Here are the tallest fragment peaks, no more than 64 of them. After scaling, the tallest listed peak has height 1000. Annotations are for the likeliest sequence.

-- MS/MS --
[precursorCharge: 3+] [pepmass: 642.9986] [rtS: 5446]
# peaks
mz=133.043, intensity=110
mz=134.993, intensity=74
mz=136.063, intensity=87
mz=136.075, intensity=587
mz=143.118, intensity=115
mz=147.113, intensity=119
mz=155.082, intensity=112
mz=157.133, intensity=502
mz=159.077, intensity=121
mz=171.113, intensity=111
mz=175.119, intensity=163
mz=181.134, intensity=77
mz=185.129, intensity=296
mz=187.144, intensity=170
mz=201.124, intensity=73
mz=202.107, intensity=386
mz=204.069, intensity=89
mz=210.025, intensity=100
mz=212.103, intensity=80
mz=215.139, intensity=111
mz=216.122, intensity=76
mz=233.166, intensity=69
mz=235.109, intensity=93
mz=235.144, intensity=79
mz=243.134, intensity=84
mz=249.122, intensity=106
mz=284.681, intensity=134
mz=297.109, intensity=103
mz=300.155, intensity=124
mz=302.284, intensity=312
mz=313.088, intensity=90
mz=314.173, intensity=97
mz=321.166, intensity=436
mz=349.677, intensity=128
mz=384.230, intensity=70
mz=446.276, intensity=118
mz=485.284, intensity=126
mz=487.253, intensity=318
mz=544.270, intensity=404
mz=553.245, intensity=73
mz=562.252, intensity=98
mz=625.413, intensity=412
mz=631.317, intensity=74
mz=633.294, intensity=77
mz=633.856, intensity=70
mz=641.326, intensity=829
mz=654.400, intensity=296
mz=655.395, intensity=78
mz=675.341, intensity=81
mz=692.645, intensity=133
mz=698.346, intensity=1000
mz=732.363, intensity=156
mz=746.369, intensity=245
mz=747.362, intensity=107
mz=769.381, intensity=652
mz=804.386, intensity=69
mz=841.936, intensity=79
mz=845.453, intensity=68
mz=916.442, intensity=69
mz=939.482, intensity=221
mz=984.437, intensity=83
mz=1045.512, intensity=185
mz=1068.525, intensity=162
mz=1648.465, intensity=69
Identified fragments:
mz,ion
147.113,y1 +K
487.253,y5
544.270,y6 +G
641.326,y7 +P
321.166,y7++
698.346,y8 +G
349.677,y8++
769.381,y9 +A
939.482,y11 +GL
1068.525,y12 +E
185.129,b2 +AL
314.173,b3 +E
746.369,b7
1045.512,b10 +IEG
157.133,a2
143.118,internal GL-CO
155.082,internal GP
171.113,internal GL
212.103,internal GPG
215.139,internal LE-CO
243.134,internal LE
300.155,internal LEG
First choice: ALEGLDFIEGLAGPGPGGEK
Probability: 0.99
Competing matches: nothing close
Mods: none
Elemental formula: C86H135N21O29
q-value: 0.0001
Source protein: Uncharacterized protein (Esi_0110_0040, D7FHR0)
Residues: 26-45
Taxon: Ectocarpus siliculosus
Residues the ladder does not order: A1-L2, G4-F7, P16-E19

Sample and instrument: Sample source (organism): Ectocarpus siliculosus. Conditions of this sample: strain: Ec32; material: histones from isolated nuclei; extract: acid-extracted histones, SDS-PAGE gel band, protease digest. Digestion enzyme: trypsin. Run on Q Exactive HF-X, fragmented with HCD.